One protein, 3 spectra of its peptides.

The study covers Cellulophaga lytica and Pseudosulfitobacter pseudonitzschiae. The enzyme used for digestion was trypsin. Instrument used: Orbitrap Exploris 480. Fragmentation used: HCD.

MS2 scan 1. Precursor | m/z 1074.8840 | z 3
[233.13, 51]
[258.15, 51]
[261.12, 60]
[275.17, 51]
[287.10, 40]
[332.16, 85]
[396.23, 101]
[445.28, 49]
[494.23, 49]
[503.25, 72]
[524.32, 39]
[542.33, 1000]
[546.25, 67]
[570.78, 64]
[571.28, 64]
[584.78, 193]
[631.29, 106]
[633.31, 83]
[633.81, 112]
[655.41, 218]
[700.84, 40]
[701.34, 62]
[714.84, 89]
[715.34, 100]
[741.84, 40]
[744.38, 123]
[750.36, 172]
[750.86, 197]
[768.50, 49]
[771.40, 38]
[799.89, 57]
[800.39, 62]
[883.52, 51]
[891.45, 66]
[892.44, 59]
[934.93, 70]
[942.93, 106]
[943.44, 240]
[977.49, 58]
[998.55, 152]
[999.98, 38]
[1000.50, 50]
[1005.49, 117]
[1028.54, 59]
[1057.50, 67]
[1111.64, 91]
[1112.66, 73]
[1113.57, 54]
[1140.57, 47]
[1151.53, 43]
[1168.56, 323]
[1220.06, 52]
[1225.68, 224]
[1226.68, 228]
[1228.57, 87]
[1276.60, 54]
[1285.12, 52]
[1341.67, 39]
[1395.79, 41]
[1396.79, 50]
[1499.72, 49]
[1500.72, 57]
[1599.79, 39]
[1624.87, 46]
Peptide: LNHEHIFNYPYAVDNGINLDDILPGLQK - 99%
Assignments: 233.13 -> YP-CO internal | 258.15 -> y2-NH3 | 261.12 -> YP internal | 275.17 -> y2 | 287.10 -> DNG internal | 332.16 -> PYA internal | 396.23 -> PGLQ internal | 445.28 -> y4 | 494.23 -> b4 | 503.25 -> b8++ | 542.33 -> y5 | 546.25 -> PYAVD internal | 584.78 -> b9++ | 631.29 -> b5 | 633.31 -> b10++ | 633.81 -> b10++ 13C | 655.41 -> y6 | 714.84 -> b11++ | 715.34 -> b11++ 13C | 741.84 -> b12-NH3++ | 744.38 -> b6 | 750.36 -> b12++ | 750.86 -> b12++ 13C | 768.50 -> y7 | 799.89 -> b13++ | 800.39 -> b13++ 13C | 883.52 -> y8 | 891.45 -> b7 | 942.93 -> b16++ | 998.55 -> y9 | 1005.49 -> b8 | 1111.64 -> y10 | 1151.53 -> b9-NH3 | 1168.56 -> b9 | 1225.68 -> y11 | 1226.68 -> y11 13C | 1395.79 -> y13 | 1396.79 -> y13 13C

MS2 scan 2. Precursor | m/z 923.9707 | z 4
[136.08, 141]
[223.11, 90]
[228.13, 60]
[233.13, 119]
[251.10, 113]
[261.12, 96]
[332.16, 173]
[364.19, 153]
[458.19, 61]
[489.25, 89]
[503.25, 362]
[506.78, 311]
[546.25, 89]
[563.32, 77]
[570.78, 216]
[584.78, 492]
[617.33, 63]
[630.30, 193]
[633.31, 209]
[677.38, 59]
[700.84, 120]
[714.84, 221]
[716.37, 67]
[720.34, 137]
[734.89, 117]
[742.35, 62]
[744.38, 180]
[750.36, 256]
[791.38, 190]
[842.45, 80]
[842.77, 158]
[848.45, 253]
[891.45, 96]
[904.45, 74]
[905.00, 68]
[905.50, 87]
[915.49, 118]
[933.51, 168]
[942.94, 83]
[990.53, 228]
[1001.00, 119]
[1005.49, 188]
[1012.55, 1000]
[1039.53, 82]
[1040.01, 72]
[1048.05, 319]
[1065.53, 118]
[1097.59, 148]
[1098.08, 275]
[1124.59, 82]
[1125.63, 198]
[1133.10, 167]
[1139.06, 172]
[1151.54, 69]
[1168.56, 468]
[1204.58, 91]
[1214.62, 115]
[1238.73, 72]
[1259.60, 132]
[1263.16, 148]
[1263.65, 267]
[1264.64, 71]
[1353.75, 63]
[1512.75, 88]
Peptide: LNHEHIFNYPYAVDNGINLDDILPGLQKEANR - 99%
Assignments: 136.08 -> imm. Y | 228.13 -> b2 | 233.13 -> YP-CO internal | 261.12 -> YP internal | 332.16 -> PYA internal | 458.19 -> NLDD internal | 489.25 -> y4 | 503.25 -> b8++ | 506.78 -> y9++ | 546.25 -> PYAVD internal | 563.32 -> y10++ | 584.78 -> b9++ | 617.33 -> y5 | 633.31 -> b10++ | 677.38 -> y12++ | 714.84 -> b11++ | 734.89 -> y13++ | 742.35 -> b19+++ | 744.38 -> b6 | 750.36 -> b12++ | 791.38 -> b13-NH3++ | 842.45 -> y23+++ | 848.45 -> y15++ | 891.45 -> b7 | 905.00 -> y16++ | 905.50 -> y16++ 13C | 933.51 -> y17++ | 942.94 -> b16++ | 990.53 -> y18++ | 1005.49 -> b8 | 1012.55 -> y9 | 1039.53 -> y19-NH3++ | 1048.05 -> y19++ | 1097.59 -> y20++ | 1124.59 -> y21-NH3++ | 1125.63 -> y10 | 1133.10 -> y21++ | 1151.54 -> b9-NH3 | 1168.56 -> b9 | 1214.62 -> y22++ | 1238.73 -> y11 | 1263.16 -> y23++ | 1263.65 -> y23++ 13C | 1353.75 -> y12

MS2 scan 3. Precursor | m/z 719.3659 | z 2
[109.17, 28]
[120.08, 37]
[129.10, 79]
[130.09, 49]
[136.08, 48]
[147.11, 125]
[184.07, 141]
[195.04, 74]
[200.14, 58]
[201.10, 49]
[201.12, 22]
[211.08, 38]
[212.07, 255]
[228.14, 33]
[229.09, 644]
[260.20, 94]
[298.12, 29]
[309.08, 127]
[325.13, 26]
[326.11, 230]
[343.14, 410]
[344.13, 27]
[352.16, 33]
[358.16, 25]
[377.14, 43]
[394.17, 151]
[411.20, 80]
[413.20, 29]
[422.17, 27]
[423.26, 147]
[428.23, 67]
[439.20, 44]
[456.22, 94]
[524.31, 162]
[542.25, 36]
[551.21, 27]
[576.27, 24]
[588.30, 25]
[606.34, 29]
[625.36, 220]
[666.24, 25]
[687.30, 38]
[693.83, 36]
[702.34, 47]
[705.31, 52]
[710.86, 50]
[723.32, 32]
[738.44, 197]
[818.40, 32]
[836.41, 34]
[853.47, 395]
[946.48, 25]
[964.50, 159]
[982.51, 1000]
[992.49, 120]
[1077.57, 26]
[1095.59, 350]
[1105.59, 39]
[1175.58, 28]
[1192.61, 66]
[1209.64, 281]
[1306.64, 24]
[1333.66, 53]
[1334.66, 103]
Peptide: NNNIEDLTTYLK - 99%
Assignments: 129.10 -> y1-H2O | 130.09 -> y1-NH3 | 136.08 -> imm. Y | 147.11 -> y1 | 200.14 -> NI-CO internal | 201.10 -> a2 | 211.08 -> b2-H2O | 212.07 -> b2-NH3 | 228.14 -> NI internal | 229.09 -> b2 | 260.20 -> y2 | 325.13 -> b3-H2O | 326.11 -> b3-NH3 | 343.14 -> b3 | 423.26 -> y3 | 428.23 -> a4 | 439.20 -> b4-NH3 | 456.22 -> b4 | 524.31 -> y4 | 625.36 -> y5 | 710.86 -> p-NH3++ | 738.44 -> y6 | 853.47 -> y7 | 964.50 -> y8-H2O | 982.51 -> y8 | 1077.57 -> y9-H2O | 1095.59 -> y9 | 1192.61 -> y10-NH3 | 1209.64 -> y10

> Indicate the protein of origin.
Aminoglycoside phosphotransferase (Celly_1374, F0RHT7, Cellulophaga lytica).

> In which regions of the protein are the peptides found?
NNNIEDLTTYLK (5-16), LNHEHIFNYPYAVDNGINLDDILPGLQK (163-190), LNHEHIFNYPYAVDNGINLDDILPGLQKEANR (163-194).

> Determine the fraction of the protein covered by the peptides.
In residues: 44 of 328, or 13%.